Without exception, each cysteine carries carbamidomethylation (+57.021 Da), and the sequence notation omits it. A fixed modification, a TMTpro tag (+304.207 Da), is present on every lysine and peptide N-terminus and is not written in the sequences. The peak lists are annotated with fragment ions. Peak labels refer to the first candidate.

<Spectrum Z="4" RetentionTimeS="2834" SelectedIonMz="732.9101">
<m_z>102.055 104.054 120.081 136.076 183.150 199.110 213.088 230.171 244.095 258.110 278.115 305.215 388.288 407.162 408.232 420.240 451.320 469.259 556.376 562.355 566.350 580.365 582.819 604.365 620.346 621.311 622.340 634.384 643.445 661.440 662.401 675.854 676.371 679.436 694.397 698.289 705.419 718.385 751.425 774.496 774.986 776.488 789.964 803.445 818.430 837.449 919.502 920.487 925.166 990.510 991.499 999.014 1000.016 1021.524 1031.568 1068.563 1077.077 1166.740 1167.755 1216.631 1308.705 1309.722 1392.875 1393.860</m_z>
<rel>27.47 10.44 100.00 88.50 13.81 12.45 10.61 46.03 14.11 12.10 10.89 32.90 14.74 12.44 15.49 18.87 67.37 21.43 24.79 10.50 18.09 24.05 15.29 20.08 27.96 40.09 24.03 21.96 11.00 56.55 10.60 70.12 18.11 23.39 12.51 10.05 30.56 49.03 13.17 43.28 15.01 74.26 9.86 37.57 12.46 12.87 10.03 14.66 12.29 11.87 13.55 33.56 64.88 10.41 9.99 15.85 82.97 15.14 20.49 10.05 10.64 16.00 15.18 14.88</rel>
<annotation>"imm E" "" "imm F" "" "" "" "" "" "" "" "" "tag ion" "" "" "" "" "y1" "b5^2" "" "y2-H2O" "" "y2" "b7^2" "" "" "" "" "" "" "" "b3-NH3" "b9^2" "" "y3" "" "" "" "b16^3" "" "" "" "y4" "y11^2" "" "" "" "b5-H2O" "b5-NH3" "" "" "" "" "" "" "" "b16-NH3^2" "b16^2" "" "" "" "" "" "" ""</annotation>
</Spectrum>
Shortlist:
- ARFEELNADLFRGTLDPVEK: fairly high
PTMs: only the fixed ones
Chemical formula: C119[13C]14H212N30[15N]4O39
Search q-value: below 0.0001
Protein: Heat shock cognate 71 kDa protein (Hspa8, P63017)
Measured neutral mass: 2927.611 Da
Order not shown by the fragments: A1-E5, L6-N7, A8-D9, L10-D16

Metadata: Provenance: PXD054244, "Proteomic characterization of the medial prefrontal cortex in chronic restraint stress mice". In terms of species, the sample is from Mus musculus. The sample: material: medial prefrontal cortex. Enzyme used for proteolysis: trypsin. The measurements were made on Orbitrap Fusion Lumos.